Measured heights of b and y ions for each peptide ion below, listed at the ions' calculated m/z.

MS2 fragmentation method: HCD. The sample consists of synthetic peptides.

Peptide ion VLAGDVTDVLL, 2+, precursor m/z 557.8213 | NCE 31
132.102	55	y1
213.160	21	b2
245.186	53	y2
456.245	24	b5
555.314	28	b6
771.388	100	b8
870.457	40	b9

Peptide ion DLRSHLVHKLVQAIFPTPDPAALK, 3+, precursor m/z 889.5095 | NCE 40
147.113	23	y1
229.118	4	b2
260.197	14	y2
305.159	2	b5^2
331.234	17	y3
361.701	5	b6^2
385.219	10	b3
402.271	5	y4
472.251	3	b4
479.764	17	b8^2
499.324	100	y5
543.812	40	b9^2
600.354	30	b10^2
609.310	17	b5
614.351	2	y6
649.888	11	b11^2
711.404	30	y7
713.917	8	b12^2
722.394	26	b6
749.436	15	b13^2
805.978	9	b14^2
812.451	4	y8
821.463	51	b7
879.512	6	b15^2
909.504	19	y9
958.522	28	b8
1056.572	11	y10
1084.602	2	b19^2
1086.617	6	b9
1169.656	2	y11
1199.701	2	b10
1240.694	2	y12

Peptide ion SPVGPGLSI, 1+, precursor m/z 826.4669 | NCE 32
132.102	1	y1
185.092	13	b2
219.134	7	y2
284.160	8	b3
332.218	6	y3
341.182	17	b4
389.239	2	y4
438.235	5	b5
486.292	100	y5
495.256	15	b6
543.314	90	y6
608.340	49	b7
642.382	8	y7
695.372	16	b8
739.435	12	y8

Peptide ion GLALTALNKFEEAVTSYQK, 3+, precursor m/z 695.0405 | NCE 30
147.113	11	y1
171.113	49	b2
242.150	94	b3
275.171	9	y2
355.234	14	b4
438.235	10	y3
441.774	3	b9^2
456.282	11	b5
515.308	2	b10^2
525.267	23	y4
527.319	8	b6
579.830	3	b11^2
626.314	59	y5
640.403	4	b7
644.351	9	b12^2
665.338	6	y11^2
679.869	3	b13^2
722.359	15	y12^2
725.383	31	y6
778.901	24	y13^2
796.420	24	y7
814.420	47	y14^2
823.443	3	b16^2
864.944	100	y15^2
882.541	3	b9
921.486	33	y16^2
925.463	24	y8
957.004	46	y17^2
1029.609	4	b10
1054.505	17	y9
1158.652	5	b11
1201.573	22	y10
1287.694	3	b12
1329.668	4	y11
1443.711	4	y12

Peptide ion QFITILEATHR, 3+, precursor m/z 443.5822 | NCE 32
156.593	2	y2^2
175.119	26	y1
207.116	4	y3^2
242.635	4	y4^2
276.134	6	b2
307.156	1	y5^2
312.178	12	y2
363.698	20	y6^2
389.218	5	b3
413.226	23	y3
420.240	6	y7^2
470.764	8	y8^2
484.263	66	y4
490.266	4	b4
603.350	3	b5
613.305	100	y5
726.389	77	y6
839.473	10	y7
940.521	10	y8

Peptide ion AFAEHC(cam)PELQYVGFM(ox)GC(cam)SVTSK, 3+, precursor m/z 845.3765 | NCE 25
234.145	10	y2
335.193	13	y3
434.261	3	y4
443.194	4	y8^2
471.692	3	b8^2
516.728	9	y9^2
521.293	3	y5
528.234	12	b9^2
545.239	14	y10^2
592.264	48	b10^2
594.773	22	y11^2
673.795	62	b11^2
676.305	12	y12^2
681.324	2	y6
716.282	8	b6
723.330	15	b12^2
738.345	27	y7
751.840	11	b13^2
825.375	3	b14^2
885.380	18	y8
898.892	3	b15^2
942.377	12	b8
989.939	2	y17^2
1007.418	3	b17^2
1032.449	17	y9
1055.462	17	b9
1089.470	100	y10
1183.520	29	b10
1188.539	22	y11
1346.583	21	b11
1351.602	13	y12
1445.652	14	b12
1502.673	3	b13

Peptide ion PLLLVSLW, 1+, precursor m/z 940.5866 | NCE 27
211.144	53	b2
324.228	81	b3
437.312	100	b4
536.381	57	b5
623.413	48	b6

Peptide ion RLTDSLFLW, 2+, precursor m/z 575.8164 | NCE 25
205.097	57	y1
318.181	31	y2
343.695	1	b6^2
417.229	8	b7^2
465.250	2	y3
473.771	3	b8^2
486.267	2	b4
573.299	2	b5
686.383	30	b6
833.452	89	b7
946.536	100	b8

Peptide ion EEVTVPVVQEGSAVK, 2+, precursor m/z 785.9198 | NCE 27
147.113	1	y1
246.181	1	y2
259.092	10	b2
358.161	7	b3
459.209	8	b4
461.272	2	y5
507.285	8	y10^2
556.819	2	y11^2
558.277	3	b5
590.314	1	y6
718.373	2	y7
817.441	3	y8
853.467	1	b8
916.510	2	y9
1013.563	100	y10
1112.631	5	y11
1213.679	9	y12
1312.747	2	y13

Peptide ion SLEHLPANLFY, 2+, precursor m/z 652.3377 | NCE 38
182.081	21	y1
201.123	4	b2
329.150	20	y2
339.184	2	b6^2
374.703	1	b7^2
431.725	5	b8^2
467.225	54	b4
488.267	3	b9^2
580.309	100	b5
677.362	3	b6
724.366	1	y6
748.399	14	b7
862.442	43	b8
975.526	15	b9

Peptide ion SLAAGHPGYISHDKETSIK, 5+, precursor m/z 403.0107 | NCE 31
147.113	44	y1
201.123	50	b2
260.197	10	y2
272.160	3	b3
347.229	11	y3
410.724	4	y7^2
448.277	17	y4
479.254	16	y8^2
522.770	21	y9^2
537.942	7	y14^3
556.950	6	y15^3
577.319	12	y5
579.312	6	y10^2
580.629	17	y16^3
604.308	22	y17^3
660.843	15	y11^2
689.354	25	y12^2
691.352	8	b8
705.414	14	y6
737.880	100	y13^2
820.441	23	y7
957.500	14	y8
1044.532	23	y9
1157.616	6	y10

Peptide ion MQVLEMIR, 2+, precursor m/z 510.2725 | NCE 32
175.119	12	y1
260.106	62	b2
288.203	5	y2
331.189	2	y5^2
359.175	12	b3
419.243	11	y3
444.752	1	y7^2
548.286	25	y4
601.301	1	b5
661.370	58	y5
760.439	100	y6
888.497	17	y7